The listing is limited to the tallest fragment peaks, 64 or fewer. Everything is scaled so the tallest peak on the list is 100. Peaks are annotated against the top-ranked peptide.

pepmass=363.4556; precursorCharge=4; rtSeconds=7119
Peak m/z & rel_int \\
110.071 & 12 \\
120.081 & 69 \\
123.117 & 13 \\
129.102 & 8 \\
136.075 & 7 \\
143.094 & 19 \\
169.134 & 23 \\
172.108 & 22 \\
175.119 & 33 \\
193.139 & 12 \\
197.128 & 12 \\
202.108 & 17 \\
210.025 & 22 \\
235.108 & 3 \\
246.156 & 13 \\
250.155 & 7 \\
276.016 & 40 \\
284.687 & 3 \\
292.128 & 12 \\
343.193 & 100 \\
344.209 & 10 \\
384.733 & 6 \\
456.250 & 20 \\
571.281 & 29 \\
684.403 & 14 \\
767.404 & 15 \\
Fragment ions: 175.12 = y1+ | 246.16 = y2+ | 172.11 = y3++ | 684.40 = y6+ | 456.25 = b4+ | 571.28 = b5+ | 767.40 = b7+
Proposed sequence: RADLDPVVEIPAR
Assignment confidence: 99%
Runners-up: nothing close
Modifications: none; Theoretical neutral mass: 1449.7940 Da; Error: -0.5 ppm; From protein: UDP-3-O-acyl-N-acetylglucosamine deacetylase (lpxC, Q88N71); Location: 41-53; Neutral mass: 1449.793 Da

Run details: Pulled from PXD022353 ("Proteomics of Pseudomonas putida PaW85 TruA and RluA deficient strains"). organism=Pseudomonas putida KT2440. The sample: strain: PaW85 (KT2440 isogenic); material: whole cells; genotype: truA deletion; medium: M9 glucose + casamino acids; time: mid-log phase. The digest was prepared with trypsin. The mass spectrometer was LTQ Orbitrap XL.